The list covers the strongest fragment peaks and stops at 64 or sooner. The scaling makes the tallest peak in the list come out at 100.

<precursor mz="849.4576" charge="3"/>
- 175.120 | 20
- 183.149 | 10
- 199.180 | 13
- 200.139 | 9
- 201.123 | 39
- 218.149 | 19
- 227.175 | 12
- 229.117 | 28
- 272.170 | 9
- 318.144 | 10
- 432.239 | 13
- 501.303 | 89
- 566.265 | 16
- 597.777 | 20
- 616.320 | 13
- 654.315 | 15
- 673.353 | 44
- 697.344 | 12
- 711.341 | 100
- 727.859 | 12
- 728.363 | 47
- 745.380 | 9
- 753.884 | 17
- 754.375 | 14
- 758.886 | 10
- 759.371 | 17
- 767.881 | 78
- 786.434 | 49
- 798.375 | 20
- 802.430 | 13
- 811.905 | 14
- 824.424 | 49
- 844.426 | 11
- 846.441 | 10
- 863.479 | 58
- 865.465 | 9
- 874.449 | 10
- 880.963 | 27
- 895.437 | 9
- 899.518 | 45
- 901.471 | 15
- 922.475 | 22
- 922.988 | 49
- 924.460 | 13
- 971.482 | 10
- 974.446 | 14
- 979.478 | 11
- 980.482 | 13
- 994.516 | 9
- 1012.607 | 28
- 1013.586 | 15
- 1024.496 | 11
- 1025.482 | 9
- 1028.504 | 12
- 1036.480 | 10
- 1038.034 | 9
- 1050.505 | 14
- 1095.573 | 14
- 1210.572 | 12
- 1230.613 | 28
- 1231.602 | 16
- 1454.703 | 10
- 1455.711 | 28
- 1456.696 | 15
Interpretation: DLENGSHIRGDINILLIGDPSVAK 90%
Modifications: none; Error: +0.4 ppm; Matched intensity: 49%; Taxon: Homo sapiens; Neutral mass: 2545.351 Da
Labelled peaks:
711.341 → b13++
501.303 → y5
767.881 → b14++
786.434 → y8
824.424 → b15++
899.518 → y9
673.353 → y7
201.123 → a2
229.117 → b2
1012.607 → y10
880.963 → b16++
597.777 → b11++
218.149 → y2
759.371 → b14-NH3++
654.315 → b12++
199.180 → internal-IL-CO
227.175 → internal-IL
758.886 → b14-H2O++
200.139 → y2-H2O

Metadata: Organism: Homo sapiens. Sample details: strain: HEK293; material: cell lysate; extract: GFP-Trap affinity pull-down. The peptides result from digestion with trypsin. These are HCD spectra acquired on Q Exactive HF-X.